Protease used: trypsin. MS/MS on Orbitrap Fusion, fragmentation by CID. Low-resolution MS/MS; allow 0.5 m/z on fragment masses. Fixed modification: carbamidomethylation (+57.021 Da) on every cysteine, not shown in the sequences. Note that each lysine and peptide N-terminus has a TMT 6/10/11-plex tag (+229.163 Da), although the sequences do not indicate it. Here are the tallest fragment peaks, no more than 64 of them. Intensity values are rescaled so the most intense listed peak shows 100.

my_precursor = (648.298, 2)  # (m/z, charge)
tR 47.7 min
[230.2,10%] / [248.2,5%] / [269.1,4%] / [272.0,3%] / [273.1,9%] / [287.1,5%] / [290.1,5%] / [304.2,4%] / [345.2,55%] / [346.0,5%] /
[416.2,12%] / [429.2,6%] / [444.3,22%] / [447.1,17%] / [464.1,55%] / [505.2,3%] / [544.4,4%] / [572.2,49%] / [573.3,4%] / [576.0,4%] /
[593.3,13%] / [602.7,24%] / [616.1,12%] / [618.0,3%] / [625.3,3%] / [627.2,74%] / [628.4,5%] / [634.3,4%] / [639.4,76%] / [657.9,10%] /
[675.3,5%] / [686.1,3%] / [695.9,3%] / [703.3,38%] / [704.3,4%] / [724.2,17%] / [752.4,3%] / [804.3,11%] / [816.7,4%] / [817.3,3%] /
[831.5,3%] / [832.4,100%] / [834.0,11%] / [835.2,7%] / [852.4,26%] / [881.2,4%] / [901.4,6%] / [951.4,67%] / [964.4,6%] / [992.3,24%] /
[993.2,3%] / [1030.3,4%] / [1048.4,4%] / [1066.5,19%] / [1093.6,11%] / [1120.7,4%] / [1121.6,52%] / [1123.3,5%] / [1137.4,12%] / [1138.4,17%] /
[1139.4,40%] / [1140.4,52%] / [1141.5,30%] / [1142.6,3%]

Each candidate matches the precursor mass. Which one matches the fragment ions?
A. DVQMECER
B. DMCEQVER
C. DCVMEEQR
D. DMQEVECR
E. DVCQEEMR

Final answer: A, DVQMECER. b and y ions matched to peaks: 13 for A, 5 for B, 5 for C, 5 for D and 5 for E.

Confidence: 0.99
Fragment annotation: 287.1 -> y2-NH3, 304.2 -> y2, 345.2 -> b1, 416.2 -> a2, 444.3 -> b2, 447.1 -> y3-NH3, 464.1 -> y3, 544.4 -> a3, 572.2 -> b3, 573.3 -> b3 M+1, 593.3 -> y4, 639.4 -> parent-H2O++, 675.3 -> a4, 703.3 -> b4, 704.3 -> b4 M+1, 724.2 -> y5, 804.3 -> a5, 832.4 -> b5, 852.4 -> y6, 951.4 -> y7, 964.4 -> a6, 992.3 -> b6, 993.2 -> b6 M+1, 1121.6 -> b7